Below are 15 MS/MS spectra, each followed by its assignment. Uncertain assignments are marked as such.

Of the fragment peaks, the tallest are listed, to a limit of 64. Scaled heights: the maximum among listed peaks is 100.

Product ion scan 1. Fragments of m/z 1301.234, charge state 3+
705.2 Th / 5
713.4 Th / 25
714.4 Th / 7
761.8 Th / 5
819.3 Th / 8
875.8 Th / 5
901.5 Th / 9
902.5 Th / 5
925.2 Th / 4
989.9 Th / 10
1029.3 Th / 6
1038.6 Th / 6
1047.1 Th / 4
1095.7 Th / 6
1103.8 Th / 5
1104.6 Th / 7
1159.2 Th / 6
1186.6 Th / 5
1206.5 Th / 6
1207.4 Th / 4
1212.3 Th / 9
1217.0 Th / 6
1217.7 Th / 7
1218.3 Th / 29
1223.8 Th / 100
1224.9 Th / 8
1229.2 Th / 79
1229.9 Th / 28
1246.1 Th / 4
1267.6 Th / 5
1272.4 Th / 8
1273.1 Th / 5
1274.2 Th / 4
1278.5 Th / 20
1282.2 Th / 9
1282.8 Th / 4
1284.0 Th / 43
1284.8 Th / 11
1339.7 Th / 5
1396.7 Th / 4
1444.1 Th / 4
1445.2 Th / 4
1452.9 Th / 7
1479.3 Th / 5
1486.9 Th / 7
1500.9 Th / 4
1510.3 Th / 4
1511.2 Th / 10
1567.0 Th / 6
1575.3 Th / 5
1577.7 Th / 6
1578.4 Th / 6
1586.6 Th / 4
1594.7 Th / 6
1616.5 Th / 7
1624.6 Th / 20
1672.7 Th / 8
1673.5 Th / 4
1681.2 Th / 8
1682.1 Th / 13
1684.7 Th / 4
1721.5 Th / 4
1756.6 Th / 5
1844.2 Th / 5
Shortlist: no confident match

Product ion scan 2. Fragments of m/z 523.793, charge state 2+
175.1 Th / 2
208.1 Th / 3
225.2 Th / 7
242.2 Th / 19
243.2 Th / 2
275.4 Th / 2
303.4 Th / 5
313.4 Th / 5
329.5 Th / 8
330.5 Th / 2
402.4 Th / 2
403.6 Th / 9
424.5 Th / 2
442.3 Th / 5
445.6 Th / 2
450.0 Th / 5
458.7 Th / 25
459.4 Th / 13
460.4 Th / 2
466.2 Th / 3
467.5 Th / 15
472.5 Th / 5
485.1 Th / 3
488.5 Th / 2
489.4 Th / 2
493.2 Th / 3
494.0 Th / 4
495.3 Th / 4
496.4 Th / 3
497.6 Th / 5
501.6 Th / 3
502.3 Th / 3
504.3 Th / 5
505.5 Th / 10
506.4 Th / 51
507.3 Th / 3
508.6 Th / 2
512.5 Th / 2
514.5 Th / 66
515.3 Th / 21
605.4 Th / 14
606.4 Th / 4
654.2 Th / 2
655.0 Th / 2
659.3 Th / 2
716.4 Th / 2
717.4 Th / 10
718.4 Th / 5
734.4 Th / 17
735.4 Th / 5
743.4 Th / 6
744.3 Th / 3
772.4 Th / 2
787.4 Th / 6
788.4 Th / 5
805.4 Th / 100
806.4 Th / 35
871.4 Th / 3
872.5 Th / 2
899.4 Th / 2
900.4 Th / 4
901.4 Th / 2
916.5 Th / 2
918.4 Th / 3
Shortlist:
1. KLSLMANNR: highly likely, 85%
Mods: none
From protein: Ankyrin (BEMITA_LOCUS7656, A0A9P0F260)
Peak identities:
175.1,y1 +R
605.4,y5
805.4,y7 +SL
242.2,b2 +KL
329.5,b3 +S
442.3,b4 +L
787.4,y7-H2O
225.2,b2-NH3
424.5,b4-H2O
403.6,y7++ or y3
514.5,prec-H2O++
606.4,y5 13C
806.4,y7 13C

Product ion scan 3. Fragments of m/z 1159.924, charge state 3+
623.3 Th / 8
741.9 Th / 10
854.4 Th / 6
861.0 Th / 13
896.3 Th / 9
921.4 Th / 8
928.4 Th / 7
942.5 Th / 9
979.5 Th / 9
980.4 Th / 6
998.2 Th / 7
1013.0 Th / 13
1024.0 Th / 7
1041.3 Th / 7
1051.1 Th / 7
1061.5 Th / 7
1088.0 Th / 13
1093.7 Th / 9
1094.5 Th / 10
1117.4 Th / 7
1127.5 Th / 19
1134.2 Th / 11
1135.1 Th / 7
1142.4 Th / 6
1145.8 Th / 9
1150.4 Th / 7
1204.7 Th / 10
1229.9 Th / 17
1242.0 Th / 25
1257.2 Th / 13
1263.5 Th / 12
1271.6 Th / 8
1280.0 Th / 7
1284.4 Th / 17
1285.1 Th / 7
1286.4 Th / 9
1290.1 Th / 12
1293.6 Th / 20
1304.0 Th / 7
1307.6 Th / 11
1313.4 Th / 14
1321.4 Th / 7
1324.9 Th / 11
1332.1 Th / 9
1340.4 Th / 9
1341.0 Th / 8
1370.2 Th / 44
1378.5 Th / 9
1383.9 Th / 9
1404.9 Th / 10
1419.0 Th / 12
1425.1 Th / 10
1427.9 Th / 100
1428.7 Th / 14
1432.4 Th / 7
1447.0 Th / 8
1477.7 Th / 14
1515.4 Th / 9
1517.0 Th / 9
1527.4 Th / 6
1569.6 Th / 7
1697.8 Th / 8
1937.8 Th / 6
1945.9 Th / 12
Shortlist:
1. VVPSAAVPWLPEDNVYSLFGESPIGIFPADYK: less likely, 30%
Peak identities:
1229.9,y22++
1286.4,y23++ +L
1427.9,y25++ +PW
1477.7,y26++ +V
1937.8,b18
1313.4,b25++
1370.2,b26++ +I
1527.4,b29++ +FPA

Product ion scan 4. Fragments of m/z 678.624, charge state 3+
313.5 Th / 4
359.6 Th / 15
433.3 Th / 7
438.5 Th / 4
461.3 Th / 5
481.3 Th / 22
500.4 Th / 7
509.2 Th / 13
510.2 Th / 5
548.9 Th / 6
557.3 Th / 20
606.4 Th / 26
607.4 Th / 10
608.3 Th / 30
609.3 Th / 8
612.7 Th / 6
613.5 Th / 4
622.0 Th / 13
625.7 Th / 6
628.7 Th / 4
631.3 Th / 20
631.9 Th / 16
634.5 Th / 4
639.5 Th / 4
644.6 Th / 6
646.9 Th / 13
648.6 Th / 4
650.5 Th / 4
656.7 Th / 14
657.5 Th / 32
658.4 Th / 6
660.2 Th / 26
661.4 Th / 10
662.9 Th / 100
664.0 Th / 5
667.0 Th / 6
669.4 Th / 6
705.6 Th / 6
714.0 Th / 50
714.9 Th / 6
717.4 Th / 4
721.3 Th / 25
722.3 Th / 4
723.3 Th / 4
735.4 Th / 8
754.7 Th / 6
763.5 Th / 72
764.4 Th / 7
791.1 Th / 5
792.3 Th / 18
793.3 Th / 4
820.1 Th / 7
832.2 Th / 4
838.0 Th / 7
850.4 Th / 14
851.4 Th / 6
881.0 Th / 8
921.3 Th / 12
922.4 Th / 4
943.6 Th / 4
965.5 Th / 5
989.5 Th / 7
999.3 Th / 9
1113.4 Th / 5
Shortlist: none found

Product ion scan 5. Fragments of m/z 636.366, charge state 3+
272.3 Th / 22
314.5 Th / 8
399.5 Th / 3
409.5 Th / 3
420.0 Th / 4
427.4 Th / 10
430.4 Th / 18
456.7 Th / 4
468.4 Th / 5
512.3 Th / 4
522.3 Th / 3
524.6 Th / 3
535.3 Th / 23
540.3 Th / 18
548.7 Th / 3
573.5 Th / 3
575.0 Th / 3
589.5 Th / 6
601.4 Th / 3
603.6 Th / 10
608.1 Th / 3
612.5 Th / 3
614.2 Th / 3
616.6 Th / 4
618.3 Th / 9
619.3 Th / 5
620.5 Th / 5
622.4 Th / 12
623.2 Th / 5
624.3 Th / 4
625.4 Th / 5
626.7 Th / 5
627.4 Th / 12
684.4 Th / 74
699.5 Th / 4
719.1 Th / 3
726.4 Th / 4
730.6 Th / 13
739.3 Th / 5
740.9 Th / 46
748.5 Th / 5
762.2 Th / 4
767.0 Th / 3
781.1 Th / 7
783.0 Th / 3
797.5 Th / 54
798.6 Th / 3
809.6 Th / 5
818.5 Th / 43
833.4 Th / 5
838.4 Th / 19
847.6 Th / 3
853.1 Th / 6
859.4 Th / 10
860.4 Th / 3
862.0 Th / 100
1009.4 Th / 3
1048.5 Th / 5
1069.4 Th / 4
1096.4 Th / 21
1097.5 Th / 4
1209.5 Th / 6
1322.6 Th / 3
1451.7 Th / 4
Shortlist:
1. ALEILPTLVVDEVKDPR: highly likely, 90%
Mods: none
From protein: T-complex protein 1 subunit theta (BEMITA_LOCUS7833, A0A9P0F2B2)
Peak identities:
272.3,y2 +PR
684.4,y12++
740.9,y13++ +L
797.5,y14++ +I
862.0,y15++ +E
427.4,b4
540.3,b5 +L
818.5,b15++
522.3,b5-H2O
314.5,b3 or y8-NH3+++

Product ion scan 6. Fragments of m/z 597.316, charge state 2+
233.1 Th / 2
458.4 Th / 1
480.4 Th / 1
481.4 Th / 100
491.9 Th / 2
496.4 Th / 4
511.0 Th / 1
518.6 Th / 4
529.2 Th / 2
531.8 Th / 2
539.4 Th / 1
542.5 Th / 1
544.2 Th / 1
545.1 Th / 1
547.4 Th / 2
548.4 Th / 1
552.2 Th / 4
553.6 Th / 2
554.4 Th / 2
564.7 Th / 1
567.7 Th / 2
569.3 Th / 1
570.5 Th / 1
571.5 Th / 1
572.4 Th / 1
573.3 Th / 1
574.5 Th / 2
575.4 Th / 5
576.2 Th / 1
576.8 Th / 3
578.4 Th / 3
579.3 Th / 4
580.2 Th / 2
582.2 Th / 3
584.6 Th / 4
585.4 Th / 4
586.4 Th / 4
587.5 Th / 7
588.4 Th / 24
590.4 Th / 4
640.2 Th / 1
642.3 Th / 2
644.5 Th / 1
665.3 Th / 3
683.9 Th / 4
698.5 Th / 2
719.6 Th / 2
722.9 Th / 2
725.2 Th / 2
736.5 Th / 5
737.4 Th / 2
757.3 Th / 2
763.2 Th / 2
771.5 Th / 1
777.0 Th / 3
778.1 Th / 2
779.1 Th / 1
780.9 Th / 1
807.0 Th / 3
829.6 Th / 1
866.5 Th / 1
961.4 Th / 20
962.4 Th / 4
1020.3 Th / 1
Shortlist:
1. MTPQAIELYK: highly likely, 90%
Mods: none
From protein: Eukaryotic translation initiation factor 3 subunit H (BEMITA_LOCUS11200, A0A9P0F7B9)
Peak identities:
552.2,y4
665.3,y5 +I
961.4,y8 +PQA
481.4,y8++
233.1,b2 +MT
588.4,prec-H2O++
962.4,y8 13C

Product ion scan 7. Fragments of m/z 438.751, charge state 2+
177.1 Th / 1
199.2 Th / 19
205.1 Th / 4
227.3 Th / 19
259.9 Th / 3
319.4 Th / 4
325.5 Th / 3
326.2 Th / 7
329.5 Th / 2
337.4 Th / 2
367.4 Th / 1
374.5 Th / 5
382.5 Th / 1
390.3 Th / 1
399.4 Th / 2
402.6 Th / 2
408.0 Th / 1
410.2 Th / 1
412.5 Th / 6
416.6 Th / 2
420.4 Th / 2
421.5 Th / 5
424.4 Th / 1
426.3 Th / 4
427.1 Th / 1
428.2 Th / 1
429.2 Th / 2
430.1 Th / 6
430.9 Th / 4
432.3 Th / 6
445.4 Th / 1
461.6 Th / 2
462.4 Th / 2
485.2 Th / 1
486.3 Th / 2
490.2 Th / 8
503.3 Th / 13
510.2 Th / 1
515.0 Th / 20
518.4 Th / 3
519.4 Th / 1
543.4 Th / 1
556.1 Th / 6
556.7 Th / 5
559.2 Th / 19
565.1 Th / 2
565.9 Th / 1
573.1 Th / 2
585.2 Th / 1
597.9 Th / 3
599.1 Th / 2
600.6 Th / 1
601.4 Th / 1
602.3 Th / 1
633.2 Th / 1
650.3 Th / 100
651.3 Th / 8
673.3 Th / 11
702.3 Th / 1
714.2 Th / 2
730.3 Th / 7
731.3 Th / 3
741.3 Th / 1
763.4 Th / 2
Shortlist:
1. LLFAQER: highly likely, 90%
Mods: none
From protein: Dynamin-type G domain-containing protein (BEMITA_LOCUS6268, A0A9P0F0W2)
Peak identities:
432.3,y3 +QER
503.3,y4 +A
650.3,y5 +F
763.4,y6 +L
227.3,b2 +LL
486.3,y4-NH3
199.2,a2
651.3,y5 13C

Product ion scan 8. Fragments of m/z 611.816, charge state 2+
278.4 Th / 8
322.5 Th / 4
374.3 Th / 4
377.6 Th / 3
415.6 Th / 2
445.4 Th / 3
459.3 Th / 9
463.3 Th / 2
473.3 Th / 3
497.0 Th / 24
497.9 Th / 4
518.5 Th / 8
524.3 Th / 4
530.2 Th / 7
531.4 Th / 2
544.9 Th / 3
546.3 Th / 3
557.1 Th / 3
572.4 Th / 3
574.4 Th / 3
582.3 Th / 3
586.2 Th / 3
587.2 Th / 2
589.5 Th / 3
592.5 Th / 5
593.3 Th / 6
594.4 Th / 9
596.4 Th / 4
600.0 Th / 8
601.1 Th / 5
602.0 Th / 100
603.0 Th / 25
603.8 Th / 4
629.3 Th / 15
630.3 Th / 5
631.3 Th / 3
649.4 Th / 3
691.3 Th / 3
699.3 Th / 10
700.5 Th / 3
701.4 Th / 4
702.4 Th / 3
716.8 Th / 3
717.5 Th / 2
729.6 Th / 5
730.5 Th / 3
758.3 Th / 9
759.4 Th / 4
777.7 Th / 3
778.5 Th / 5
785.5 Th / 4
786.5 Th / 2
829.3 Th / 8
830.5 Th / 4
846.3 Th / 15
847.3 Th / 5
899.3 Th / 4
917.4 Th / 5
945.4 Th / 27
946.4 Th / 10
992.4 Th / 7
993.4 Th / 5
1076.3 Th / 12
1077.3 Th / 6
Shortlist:
1. RGEENLFVMK: more likely than not, 70%
Peak identities:
524.3,y4
586.2,b5
699.3,b6 +L
846.3,b7 +F
945.4,b8 +V
1076.3,b9 +M
992.4,y8-NH3
829.3,b7-NH3
700.5,b6 13C
830.5,b7-NH3 13C
847.3,b7 13C
946.4,b8 13C
993.4,y8-NH3 13C
1077.3,b9 13C

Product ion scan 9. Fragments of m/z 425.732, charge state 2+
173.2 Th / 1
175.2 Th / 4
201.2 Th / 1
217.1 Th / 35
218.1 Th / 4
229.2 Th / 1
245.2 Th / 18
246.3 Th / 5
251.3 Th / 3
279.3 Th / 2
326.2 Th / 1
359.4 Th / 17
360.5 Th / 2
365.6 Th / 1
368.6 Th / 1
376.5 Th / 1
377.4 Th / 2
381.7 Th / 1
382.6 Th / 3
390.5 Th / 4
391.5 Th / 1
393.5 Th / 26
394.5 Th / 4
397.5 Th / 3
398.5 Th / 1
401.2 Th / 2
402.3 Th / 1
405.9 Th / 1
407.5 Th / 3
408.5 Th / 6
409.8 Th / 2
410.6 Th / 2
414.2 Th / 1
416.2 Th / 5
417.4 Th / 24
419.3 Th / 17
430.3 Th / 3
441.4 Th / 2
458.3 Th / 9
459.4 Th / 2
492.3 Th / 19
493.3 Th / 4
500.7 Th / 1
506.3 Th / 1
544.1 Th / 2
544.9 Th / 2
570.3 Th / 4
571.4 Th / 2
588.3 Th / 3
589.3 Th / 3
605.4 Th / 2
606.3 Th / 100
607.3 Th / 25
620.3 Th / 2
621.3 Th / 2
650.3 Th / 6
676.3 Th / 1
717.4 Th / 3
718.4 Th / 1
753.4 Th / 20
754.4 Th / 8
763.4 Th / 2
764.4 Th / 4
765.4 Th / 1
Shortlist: unknown

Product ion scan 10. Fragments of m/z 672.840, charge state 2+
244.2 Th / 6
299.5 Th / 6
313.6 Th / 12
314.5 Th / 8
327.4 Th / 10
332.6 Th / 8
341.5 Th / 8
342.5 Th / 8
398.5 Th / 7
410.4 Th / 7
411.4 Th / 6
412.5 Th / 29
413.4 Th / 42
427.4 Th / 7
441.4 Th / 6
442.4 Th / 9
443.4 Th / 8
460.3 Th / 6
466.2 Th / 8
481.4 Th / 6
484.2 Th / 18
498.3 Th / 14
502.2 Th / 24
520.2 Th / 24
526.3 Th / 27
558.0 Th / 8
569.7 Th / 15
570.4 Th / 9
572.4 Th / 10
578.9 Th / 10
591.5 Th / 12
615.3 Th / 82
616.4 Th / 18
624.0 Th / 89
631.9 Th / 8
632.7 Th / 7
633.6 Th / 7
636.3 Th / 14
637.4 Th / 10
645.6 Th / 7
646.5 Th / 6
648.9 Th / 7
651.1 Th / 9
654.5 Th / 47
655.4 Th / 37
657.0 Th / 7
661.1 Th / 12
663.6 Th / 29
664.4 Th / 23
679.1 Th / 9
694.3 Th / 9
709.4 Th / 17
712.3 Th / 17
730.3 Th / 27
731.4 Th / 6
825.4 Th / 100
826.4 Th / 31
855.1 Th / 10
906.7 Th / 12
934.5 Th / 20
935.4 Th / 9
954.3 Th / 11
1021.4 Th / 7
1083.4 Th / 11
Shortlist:
1. TSTTEPIPQNEK: about even, 40%
Peak identities:
615.3,y5
825.4,y7 +PI
413.4,y7++
954.3,y8 +E
578.9,y10++ +TT
520.2,b5
730.3,b7 +PI
502.2,b5-H2O
712.3,b7-H2O
663.6,prec-H2O++
616.4,y5 13C
731.4,b7 13C
826.4,y7 13C

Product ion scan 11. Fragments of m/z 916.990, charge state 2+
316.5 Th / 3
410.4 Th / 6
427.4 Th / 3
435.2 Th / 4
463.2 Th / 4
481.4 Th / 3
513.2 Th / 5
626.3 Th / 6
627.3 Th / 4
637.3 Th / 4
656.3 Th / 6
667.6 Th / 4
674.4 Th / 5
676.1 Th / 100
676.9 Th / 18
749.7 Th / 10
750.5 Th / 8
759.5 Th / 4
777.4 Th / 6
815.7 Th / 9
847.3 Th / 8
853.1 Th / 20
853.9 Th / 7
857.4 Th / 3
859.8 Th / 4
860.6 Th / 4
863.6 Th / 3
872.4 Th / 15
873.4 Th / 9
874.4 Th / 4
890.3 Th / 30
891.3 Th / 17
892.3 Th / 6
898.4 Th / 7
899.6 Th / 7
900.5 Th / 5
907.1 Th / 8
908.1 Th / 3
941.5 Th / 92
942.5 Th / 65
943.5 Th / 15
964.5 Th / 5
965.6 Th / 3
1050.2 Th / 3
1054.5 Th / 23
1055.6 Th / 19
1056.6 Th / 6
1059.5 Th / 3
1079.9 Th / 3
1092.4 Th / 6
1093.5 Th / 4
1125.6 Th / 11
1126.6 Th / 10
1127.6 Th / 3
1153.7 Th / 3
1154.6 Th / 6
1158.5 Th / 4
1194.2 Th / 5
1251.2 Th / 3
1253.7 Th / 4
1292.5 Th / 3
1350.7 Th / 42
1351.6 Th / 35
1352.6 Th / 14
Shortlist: not identified

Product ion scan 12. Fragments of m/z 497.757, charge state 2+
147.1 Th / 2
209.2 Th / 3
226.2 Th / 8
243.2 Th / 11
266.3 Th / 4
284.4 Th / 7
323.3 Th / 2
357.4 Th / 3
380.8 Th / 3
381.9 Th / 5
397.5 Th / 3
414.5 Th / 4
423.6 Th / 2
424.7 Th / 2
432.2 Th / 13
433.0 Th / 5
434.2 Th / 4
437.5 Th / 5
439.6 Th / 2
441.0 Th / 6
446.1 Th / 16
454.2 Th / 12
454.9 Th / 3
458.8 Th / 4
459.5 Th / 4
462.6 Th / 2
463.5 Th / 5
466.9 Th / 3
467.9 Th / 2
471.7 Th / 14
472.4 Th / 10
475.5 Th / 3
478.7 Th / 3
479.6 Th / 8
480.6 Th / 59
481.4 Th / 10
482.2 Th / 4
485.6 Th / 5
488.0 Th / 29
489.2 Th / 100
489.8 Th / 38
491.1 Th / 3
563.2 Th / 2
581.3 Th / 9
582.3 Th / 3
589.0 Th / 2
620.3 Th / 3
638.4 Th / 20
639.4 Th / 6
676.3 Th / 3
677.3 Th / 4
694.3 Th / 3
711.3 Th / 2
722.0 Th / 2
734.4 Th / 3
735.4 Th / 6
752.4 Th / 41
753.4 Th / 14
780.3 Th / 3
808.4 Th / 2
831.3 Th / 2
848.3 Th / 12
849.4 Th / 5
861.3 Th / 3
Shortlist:
1. NQNGPSIHK: highly likely, 95%
Mods: none
Peak identities:
147.1,y1 +K
581.3,y5
638.4,y6 +G
752.4,y7 +N
243.2,b2 +NQ
711.3,b7
848.3,b8 +H
620.3,y6-H2O
734.4,y7-H2O
735.4,y7-NH3
226.2,b2-NH3
694.3,b7-NH3
489.2,prec-H2O++
582.3,y5 13C
639.4,y6 13C
753.4,y7 13C
849.4,b8 13C

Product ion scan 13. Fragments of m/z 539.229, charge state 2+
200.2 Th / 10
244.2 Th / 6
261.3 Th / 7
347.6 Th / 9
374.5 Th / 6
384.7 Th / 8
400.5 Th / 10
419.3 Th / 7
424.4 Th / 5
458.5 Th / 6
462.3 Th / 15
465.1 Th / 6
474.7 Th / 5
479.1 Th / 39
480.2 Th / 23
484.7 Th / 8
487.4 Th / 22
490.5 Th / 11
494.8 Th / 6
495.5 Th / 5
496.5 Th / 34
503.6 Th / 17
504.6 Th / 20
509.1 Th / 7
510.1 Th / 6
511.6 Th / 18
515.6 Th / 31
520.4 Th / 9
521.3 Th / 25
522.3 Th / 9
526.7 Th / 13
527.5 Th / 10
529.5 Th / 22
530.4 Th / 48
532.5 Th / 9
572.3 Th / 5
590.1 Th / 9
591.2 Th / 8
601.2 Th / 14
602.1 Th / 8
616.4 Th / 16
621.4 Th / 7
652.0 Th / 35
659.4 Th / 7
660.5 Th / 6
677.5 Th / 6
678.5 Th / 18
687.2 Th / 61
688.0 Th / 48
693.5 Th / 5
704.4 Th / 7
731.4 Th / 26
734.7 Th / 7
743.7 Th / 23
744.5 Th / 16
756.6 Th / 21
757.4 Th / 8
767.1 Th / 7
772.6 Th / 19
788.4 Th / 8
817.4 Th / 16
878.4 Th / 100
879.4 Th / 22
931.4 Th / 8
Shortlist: no peptide assigned

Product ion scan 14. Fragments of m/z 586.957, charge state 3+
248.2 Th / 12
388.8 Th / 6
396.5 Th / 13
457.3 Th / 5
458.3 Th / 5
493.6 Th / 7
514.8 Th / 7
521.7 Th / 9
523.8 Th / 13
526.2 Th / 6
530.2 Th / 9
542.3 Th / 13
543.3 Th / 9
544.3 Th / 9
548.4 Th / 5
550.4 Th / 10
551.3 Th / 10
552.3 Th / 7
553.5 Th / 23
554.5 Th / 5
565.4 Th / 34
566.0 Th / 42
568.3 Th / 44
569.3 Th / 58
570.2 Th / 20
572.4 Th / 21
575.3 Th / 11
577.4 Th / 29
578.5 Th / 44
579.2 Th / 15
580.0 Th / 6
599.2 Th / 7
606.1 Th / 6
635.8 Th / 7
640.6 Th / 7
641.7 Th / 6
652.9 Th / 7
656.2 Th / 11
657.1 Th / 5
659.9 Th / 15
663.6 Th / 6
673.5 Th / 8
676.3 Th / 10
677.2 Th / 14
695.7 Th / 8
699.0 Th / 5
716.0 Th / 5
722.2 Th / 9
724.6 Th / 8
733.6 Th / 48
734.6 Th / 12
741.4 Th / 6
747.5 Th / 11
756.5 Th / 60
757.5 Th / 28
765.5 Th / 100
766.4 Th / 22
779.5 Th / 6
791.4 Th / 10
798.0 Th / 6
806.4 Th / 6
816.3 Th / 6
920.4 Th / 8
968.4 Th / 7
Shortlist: none found

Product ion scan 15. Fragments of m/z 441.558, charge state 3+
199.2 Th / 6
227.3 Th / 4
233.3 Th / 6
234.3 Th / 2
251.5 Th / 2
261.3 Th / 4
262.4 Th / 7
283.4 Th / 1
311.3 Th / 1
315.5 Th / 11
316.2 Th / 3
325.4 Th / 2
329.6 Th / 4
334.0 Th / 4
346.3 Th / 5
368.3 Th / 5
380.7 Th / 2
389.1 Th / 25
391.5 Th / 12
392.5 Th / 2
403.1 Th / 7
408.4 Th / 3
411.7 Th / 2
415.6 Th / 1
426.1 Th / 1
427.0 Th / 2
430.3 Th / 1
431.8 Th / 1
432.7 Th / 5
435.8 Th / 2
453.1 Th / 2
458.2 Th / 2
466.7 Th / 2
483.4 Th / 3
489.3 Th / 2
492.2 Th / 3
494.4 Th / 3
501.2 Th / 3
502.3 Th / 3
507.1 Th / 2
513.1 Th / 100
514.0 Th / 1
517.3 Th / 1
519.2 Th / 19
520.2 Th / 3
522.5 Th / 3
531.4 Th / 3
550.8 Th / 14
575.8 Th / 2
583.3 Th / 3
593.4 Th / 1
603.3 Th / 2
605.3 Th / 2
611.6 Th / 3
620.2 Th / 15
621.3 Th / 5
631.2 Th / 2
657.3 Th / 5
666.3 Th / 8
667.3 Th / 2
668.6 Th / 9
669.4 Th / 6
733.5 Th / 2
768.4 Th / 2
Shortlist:
1. HKEVYFQESR: about even, 55%
Peak identities:
519.2,y4
666.3,y5 +F
494.4,b4
657.3,b5 +Y
466.7,b7++ +FQ
531.4,b8++ +E
502.3,y4-NH3
667.3,y5 13C

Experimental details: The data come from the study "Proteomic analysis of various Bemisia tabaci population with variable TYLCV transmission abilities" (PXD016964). Source organism: Bemisia tabaci. Conditions of this sample: material: whole adult insects; medium: cotton seedlings. Proteins were digested with trypsin. The data come from LTQ Orbitrap Velos. Fragment m/z values are accurate only to about 0.5.